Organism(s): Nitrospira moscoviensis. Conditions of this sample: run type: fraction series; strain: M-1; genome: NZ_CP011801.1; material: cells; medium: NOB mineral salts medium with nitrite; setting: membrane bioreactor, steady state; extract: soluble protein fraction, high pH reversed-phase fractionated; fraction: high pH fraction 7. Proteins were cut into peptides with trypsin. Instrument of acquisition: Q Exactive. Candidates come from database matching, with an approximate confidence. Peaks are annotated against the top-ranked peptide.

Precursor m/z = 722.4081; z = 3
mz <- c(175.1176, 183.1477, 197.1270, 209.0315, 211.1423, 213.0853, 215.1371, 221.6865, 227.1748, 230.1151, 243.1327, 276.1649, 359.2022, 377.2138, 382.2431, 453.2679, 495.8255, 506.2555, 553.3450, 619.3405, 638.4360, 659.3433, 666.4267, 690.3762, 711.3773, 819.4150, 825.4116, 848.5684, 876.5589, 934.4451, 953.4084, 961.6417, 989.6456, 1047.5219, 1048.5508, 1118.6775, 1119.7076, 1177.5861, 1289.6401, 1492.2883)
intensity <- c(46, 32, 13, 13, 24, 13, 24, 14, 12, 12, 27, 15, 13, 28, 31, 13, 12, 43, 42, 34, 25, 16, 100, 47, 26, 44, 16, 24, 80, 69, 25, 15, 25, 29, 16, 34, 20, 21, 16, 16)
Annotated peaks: 175.12 = y1, 183.15 = int(IP-CO), 211.14 = int(IP), 215.14 = int(LE-CO), 227.17 = int(LL), 243.13 = int(LE), 276.16 = y2, 359.20 = y3-H2O, 377.21 = y3, 382.24 = b7++, 453.27 = int(PLLE), 506.26 = y4, 553.35 = b5, 619.34 = y5, 638.44 = a6, 666.43 = b6, 690.38 = y6, 819.42 = y7, 848.57 = a8, 876.56 = b8, 934.45 = y8, 989.65 = b9, 1047.52 = y9, 1118.68 = b10, 1289.64 = y11
Assignment: RIPSVLPLLELDEAIETTR
Match probability: 0.99
Lower-ranked matches: none in contention
Modifications: none | Elemental formula: C96H165N25O31 | Explained intensity: 78% | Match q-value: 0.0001 | Protein match: AAA+ ATPase domain-containing protein (NITMOv2_2237, A0A0K2GCH9) | Order not shown by the fragments: R1-V5